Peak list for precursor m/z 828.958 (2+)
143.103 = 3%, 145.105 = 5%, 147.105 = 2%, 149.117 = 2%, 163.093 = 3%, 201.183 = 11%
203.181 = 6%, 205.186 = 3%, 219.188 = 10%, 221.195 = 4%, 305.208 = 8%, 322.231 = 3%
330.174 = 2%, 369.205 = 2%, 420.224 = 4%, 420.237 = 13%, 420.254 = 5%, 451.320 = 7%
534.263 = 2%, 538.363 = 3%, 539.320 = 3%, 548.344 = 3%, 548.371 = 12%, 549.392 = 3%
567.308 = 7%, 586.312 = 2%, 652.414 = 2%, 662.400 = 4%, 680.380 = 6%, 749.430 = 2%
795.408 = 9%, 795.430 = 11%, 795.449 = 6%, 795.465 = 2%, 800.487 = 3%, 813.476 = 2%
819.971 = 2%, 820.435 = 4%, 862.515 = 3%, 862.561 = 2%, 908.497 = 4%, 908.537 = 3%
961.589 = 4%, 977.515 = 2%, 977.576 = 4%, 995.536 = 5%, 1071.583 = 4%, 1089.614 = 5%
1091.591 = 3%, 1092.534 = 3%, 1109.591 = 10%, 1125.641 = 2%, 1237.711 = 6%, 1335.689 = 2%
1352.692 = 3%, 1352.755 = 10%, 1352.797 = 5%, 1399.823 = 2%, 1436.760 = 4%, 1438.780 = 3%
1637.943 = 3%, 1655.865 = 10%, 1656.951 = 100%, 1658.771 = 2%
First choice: (itraq8)-DFLDISNPK(itraq8)
Estimated confidence: confident
Modifications: an iTRAQ 8-plex tag on the N-terminus and an iTRAQ 8-plex tag on K9; Theoretical neutral mass: 1655.9344 Da; Cleavages seen: 8 of 8; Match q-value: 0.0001; Observed mass: 1655.901 Da
Marked peaks:
m/z 420.24: b1
m/z 451.32: y1
m/z 539.32: a2
m/z 548.37: y2
m/z 567.31: b2
m/z 680.38: b3
m/z 795.43: b4
m/z 819.97: p-H2O++
m/z 862.52: y5
m/z 908.50: b5
m/z 977.52: b6-H2O
m/z 977.58: y6
m/z 995.54: b6
m/z 1092.53: b7-NH3
m/z 1109.59: b7
m/z 1237.71: y8
m/z 1656.95: p

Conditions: Species of origin: Arachis hypogaea. Sample details: run type: fraction series; material: shell; extract: high-pH reversed-phase peptide fraction; itraq channels: mixed treatment conditions. Peptides were generated by digestion with trypsin. Source instrument: TripleTOF 5600.